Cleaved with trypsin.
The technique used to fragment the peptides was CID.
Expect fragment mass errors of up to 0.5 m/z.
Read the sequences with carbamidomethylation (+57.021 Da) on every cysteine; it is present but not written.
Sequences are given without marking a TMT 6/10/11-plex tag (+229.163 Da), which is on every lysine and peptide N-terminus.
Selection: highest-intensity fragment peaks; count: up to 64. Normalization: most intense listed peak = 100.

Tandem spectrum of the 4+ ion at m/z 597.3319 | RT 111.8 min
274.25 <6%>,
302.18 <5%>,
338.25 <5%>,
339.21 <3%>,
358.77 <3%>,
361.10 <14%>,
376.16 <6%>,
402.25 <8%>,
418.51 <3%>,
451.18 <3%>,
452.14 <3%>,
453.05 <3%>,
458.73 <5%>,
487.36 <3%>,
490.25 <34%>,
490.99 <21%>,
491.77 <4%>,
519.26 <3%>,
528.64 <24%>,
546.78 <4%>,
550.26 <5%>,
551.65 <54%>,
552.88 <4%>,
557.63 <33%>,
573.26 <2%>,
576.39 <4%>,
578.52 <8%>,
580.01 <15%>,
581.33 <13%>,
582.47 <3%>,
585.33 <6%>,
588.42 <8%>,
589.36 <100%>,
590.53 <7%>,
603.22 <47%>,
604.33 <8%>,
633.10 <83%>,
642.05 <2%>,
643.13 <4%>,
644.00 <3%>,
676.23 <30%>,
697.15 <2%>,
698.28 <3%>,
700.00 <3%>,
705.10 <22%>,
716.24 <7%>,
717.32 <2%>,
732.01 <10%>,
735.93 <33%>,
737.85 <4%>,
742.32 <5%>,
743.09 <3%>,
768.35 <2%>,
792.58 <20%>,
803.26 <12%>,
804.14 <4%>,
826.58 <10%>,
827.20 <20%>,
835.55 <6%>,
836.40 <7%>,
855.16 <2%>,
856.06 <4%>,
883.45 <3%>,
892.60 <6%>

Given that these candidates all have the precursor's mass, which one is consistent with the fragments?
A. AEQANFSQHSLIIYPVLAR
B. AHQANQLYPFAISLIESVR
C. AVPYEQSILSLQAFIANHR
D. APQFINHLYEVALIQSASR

B - AHQANQLYPFAISLIESVR. Matched b and y fragment ions: 5 for A, 18 for B, 3 for C and 2 for D.

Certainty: firm, 99%
Fragment annotation: y(3) = 361.10; y(7)²⁺ = 402.25; y(4) = 490.25; b(8)²⁺ = 578.52; y(5) = 603.22; y(5) M+1 = 604.33; y(6) = 716.24; y(6) M+1 = 717.32; b(11)²⁺ = 735.93; b(12)²⁺ = 792.58; y(7) = 803.26; y(7) M+1 = 804.14; b(13)-H2O²⁺ or b(13)-NH3²⁺ = 827.20